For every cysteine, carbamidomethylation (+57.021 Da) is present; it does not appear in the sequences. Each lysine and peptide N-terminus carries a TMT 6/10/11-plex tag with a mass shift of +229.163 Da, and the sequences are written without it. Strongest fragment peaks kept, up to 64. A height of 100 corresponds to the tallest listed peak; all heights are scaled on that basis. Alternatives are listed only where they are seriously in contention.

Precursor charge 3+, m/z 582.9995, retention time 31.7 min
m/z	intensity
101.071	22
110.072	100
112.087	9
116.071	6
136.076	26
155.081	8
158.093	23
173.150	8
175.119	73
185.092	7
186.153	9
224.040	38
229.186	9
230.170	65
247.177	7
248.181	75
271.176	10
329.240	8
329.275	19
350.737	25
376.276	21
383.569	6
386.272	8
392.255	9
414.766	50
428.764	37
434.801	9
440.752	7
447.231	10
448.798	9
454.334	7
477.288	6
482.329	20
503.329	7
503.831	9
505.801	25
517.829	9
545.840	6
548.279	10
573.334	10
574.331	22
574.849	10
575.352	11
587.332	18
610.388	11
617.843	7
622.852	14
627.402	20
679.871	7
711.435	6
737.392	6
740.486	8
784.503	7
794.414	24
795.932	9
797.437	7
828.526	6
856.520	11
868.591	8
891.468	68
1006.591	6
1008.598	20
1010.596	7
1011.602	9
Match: RIQTQPGYANTLR, probability 99%
Mods: only the fixed ones | Chemical formula: C73[13C]4H128N23[15N]O22 | Monoisotopic mass: 1745.9740 Da | Precursor error: +1.6 ppm | Intensity explained: 46% | Cleavages seen: 8 of 12 | Source protein: Solute carrier family 25 member 3 (Slc25a3, Q8VEM8) | Protein positions: 184-196 | Species: Mus musculus | Observed mass: 1745.977 Da | Peptide ends: one end was not made by the enzyme
Peak annotations:
101.071	22	immonium Q
110.072	100	unassigned
112.087	9	immonium R-NH3
116.071	6	unassigned
136.076	26	immonium Y
155.081	8	unassigned
158.093	23	y1-NH3
173.150	8	unassigned
175.119	73	y1
185.092	7	unassigned
186.153	9	unassigned
224.040	38	unassigned
229.186	9	unassigned
230.170	65	tag ion
247.177	7	unassigned
248.181	75	unassigned
271.176	10	y2-NH3
329.240	8	unassigned
329.275	19	unassigned
350.737	25	unassigned
376.276	21	unassigned
383.569	6	unassigned
386.272	8	b1
392.255	9	unassigned
414.766	50	unassigned
428.764	37	b5²⁺
434.801	9	unassigned
440.752	7	unassigned
447.231	10	unassigned
448.798	9	unassigned
454.334	7	unassigned
477.288	6	b6²⁺
482.329	20	b2-NH3
503.329	7	unassigned
503.831	9	unassigned
505.801	25	b7²⁺
517.829	9	unassigned
545.840	6	unassigned
548.279	10	unassigned
573.334	10	unassigned
574.331	22	y5
574.849	10	unassigned
575.352	11	unassigned
587.332	18	b8²⁺
610.388	11	b3-NH3
617.843	7	unassigned
622.852	14	b9²⁺
627.402	20	unassigned
679.871	7	b10²⁺
711.435	6	b4-NH3
737.392	6	y6
740.486	8	unassigned
784.503	7	unassigned
794.414	24	y7
795.932	9	unassigned
797.437	7	unassigned
828.526	6	a5
856.520	11	b5
868.591	8	unassigned
891.468	68	y8
1006.591	6	unassigned
1008.598	20	unassigned
1010.596	7	b7
1011.602	9	unassigned

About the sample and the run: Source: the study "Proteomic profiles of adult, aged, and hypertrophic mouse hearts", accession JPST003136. Derived from Mus musculus. Enzyme used for proteolysis: trypsin. The measurements used Q Exactive as the mass spectrometer and HCD for fragmentation.